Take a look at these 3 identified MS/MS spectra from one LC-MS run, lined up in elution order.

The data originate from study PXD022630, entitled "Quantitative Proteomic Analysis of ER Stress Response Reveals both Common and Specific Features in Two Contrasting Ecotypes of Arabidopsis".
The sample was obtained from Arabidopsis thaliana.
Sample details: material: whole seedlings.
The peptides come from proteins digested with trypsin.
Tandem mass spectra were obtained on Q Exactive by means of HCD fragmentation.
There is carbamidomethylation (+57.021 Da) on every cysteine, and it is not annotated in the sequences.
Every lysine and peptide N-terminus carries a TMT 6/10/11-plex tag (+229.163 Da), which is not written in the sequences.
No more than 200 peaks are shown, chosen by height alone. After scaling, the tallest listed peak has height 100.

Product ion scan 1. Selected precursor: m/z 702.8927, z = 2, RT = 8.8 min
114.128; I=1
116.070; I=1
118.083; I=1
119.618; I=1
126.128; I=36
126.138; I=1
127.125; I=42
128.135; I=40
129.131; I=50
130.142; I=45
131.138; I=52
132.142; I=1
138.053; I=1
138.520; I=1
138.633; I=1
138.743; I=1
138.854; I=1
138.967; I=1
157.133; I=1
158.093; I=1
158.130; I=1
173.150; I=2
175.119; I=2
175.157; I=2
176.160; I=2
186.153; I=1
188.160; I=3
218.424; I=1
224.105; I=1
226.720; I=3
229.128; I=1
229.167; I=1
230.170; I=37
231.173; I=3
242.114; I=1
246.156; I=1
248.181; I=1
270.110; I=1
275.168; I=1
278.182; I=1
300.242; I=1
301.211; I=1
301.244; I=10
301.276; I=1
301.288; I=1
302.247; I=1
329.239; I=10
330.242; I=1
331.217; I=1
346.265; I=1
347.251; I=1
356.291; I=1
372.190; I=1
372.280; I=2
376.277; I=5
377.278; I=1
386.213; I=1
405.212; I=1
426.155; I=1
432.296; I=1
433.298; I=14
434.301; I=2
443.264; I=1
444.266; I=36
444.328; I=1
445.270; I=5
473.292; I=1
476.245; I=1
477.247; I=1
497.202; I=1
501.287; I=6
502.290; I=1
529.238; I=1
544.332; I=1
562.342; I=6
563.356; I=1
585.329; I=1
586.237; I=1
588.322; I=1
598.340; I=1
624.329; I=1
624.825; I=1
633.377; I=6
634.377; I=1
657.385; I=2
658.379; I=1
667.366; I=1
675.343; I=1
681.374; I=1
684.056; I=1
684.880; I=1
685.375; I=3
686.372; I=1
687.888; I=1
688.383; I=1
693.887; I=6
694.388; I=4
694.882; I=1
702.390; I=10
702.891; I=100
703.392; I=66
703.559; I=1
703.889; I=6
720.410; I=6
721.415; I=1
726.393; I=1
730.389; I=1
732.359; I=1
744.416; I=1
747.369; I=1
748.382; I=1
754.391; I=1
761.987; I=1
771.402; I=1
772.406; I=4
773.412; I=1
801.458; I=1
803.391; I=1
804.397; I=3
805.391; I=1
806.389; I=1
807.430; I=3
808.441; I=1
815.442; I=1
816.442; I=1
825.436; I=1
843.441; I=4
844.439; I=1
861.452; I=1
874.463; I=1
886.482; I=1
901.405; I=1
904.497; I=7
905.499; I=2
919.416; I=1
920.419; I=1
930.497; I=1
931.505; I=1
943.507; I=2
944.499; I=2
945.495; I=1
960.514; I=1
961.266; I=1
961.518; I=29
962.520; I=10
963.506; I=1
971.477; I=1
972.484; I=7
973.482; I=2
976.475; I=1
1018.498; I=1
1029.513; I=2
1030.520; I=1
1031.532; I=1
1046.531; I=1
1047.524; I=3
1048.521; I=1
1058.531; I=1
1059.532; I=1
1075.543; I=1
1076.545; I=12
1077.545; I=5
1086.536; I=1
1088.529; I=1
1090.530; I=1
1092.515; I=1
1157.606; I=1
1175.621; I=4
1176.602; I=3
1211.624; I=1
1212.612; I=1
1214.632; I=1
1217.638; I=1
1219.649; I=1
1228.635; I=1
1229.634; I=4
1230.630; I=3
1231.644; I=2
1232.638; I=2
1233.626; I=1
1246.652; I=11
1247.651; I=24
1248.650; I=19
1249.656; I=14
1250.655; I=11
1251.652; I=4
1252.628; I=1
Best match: VDGPSSAEGK
Estimated confidence: high
Could also be: n/a
PTMs: only the fixed ones | Order taken from the database: none
Assigned peaks: 376.277 = y(1); 433.298 = y(2); 562.342 = y(3); 633.377 = y(4); 720.410 = y(5); 904.497 = y(7); 961.518 = y(8); 1076.545 = y(9); 329.239 = b(1); 444.266 = b(2); 501.287 = b(3); 598.340 = b(4); 685.375 = b(5); 772.406 = b(6); 843.441 = b(7); 972.484 = b(8); 1029.513 = b(9); 544.332 = y(3)-18; 886.482 = y(7)-18; 943.507 = y(8)-18; 944.499 = y(8)-17; 1058.531 = y(9)-18; 667.366 = b(5)-18; 754.391 = b(6)-18; 825.436 = b(7)-18; 301.244 = a(1); 473.292 = a(3); 657.385 = a(5); 744.416 = a(6); 815.442 = a(7); 693.887 = precursor-18^2+; 702.891 = precursor^2+; 224.105 = int GPS-18; 242.114 = int GPS; 270.110 = int DGP; 230.170 = intact tag; 126.128 = reporter ion; 127.125 = reporter ion; 128.135 = reporter ion; 129.131 = reporter ion; 130.142 = reporter ion; 131.138 = reporter ion; 132.142 = reporter ion iso1; 231.173 = intact tag iso1; 302.247 = a(1) iso1; 330.242 = b(1) iso1; 377.278 = y(1) iso1; 434.301 = y(2) iso1; 445.270 = b(2) iso1; 502.290 = b(3) iso1; 634.377 = y(4) iso1; 658.379 = a(5) iso1; 686.372 = b(5) iso1; 694.388 = precursor-18^2+ iso1; 694.882 = precursor-18^2+ iso2; 703.392 = precursor^2+ iso1; 703.889 = precursor^2+ iso2; 721.415 = y(5) iso1; 773.412 = b(6) iso1; 816.442 = a(7) iso1; 844.439 = b(7) iso1; 905.499 = y(7) iso1; 945.495 = y(8)-17 iso1; 962.520 = y(8) iso1; 973.482 = b(8) iso1; 1030.520 = b(9) iso1; 1031.532 = b(9) iso2; 1077.545 = y(9) iso1

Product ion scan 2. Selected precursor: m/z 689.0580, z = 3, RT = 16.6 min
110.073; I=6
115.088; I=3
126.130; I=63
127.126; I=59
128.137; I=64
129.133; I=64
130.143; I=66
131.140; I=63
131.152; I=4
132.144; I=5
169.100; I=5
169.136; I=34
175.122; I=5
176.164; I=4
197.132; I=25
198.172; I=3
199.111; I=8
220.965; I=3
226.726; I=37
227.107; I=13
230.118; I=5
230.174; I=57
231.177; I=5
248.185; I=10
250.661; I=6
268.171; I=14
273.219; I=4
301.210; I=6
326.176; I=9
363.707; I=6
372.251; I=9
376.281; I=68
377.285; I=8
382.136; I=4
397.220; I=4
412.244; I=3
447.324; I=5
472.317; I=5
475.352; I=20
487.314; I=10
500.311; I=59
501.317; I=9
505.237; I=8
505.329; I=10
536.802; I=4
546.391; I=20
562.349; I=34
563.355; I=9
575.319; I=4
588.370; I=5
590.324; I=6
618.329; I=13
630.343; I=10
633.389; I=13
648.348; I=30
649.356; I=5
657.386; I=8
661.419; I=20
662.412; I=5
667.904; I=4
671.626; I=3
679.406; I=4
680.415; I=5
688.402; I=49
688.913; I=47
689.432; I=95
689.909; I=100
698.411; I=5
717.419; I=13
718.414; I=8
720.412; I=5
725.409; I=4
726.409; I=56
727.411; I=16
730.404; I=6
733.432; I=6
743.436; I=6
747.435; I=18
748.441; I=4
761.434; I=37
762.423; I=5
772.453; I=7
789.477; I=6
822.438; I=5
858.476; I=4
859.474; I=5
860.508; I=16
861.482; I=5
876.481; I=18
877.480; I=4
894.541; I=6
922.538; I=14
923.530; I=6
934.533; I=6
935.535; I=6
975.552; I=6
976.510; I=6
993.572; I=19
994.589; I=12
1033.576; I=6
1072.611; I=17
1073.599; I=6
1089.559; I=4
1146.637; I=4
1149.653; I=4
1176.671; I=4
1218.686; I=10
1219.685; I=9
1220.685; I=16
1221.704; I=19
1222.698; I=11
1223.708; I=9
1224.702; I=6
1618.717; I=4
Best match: AAQPEPVAPVENAGEK
Estimated confidence: very high
Could also be: n/a
PTMs: only the fixed ones | Order taken from the database: P4-E5, P6-V7
Assigned peaks: 376.281 = y(1); 505.329 = y(2); 562.349 = y(3); 633.389 = y(4); 747.435 = y(5); 876.481 = y(6); 975.552 = y(7); 1072.611 = y(8); 536.802 = y(8)^2+; 301.210 = b(1); 372.251 = b(2); 500.311 = b(3); 726.409 = b(5); 922.538 = b(7); 993.572 = b(8); 487.314 = y(2)-18; 730.404 = y(5)-17; 858.476 = y(6)-18; 1073.599 = b(9)-17; 273.219 = a(1); 472.317 = a(3); 698.411 = a(5); 894.541 = a(7); 268.171 = int PVA; 326.176 = int EPV; 397.220 = int EPVA; 230.174 = intact tag; 126.130 = reporter ion; 127.126 = reporter ion; 128.137 = reporter ion; 129.133 = reporter ion; 130.143 = reporter ion; 131.140 = reporter ion; 131.152 = reporter ion; 132.144 = reporter ion iso1; 231.177 = intact tag iso1; 377.285 = y(1) iso1; 501.317 = b(3) iso1; 563.355 = y(3) iso1; 727.411 = b(5) iso1; 748.441 = y(5) iso1; 877.480 = y(6) iso1; 923.530 = b(7) iso1; 994.589 = b(8) iso1
Likely interfering peptide: ETSTIVGDGSTQDAVK, charge 3, m/z 689.38; its peaks: 475.352 = y(2); 546.391 = y(3); 648.348 = b(4); 661.419 = y(4); 761.434 = b(5); 789.477 = y(5); 860.508 = b(6)

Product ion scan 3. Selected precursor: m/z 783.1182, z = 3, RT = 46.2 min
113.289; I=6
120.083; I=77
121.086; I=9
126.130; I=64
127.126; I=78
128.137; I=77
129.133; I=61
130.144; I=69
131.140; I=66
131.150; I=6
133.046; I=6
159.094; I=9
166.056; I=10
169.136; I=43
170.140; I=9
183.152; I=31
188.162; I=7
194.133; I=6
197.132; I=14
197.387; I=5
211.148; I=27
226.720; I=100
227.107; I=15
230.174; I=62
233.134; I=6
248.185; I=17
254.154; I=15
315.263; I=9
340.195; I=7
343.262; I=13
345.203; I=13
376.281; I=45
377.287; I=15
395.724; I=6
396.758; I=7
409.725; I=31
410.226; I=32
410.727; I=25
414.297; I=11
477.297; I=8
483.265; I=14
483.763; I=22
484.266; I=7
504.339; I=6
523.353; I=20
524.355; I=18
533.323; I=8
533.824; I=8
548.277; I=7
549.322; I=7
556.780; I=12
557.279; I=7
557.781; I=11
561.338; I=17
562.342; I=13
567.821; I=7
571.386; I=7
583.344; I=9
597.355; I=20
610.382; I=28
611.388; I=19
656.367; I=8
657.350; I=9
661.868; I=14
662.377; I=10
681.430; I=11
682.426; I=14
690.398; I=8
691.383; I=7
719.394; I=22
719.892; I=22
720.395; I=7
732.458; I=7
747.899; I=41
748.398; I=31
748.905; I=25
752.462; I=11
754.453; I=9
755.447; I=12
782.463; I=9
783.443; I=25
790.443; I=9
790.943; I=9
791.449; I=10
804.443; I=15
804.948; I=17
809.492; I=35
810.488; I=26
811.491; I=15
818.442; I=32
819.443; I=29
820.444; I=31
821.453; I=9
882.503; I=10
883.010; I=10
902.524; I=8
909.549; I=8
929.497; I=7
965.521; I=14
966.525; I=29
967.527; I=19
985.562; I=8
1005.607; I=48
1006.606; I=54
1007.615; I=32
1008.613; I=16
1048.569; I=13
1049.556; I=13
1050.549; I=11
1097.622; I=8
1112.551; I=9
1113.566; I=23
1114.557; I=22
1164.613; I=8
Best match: LAMVAMLIFYFEAGQGK
Estimated confidence: high
Could also be: n/a
PTMs: only the fixed ones | Order taken from the database: M3-Y10, A13-G14, Q15-G16
Assigned peaks: 376.281 = y(1); 561.338 = y(3); 345.203 = y(5)^2+; 818.442 = y(6); 409.725 = y(6)^2+; 965.521 = y(7); 483.265 = y(7)^2+; 343.262 = b(1); 414.297 = b(2); 315.263 = a(1); 120.083 = imm(F); 230.174 = intact tag; 126.130 = reporter ion; 127.126 = reporter ion; 128.137 = reporter ion; 129.133 = reporter ion; 130.144 = reporter ion; 131.140 = reporter ion; 131.150 = reporter ion; 121.086 = imm(F) iso1; 377.287 = y(1) iso1; 410.226 = y(6)^2+ iso1; 410.727 = y(6)^2+ iso2; 562.342 = y(3) iso1; 819.443 = y(6) iso1; 820.444 = y(6) iso2; 821.453 = y(6) iso3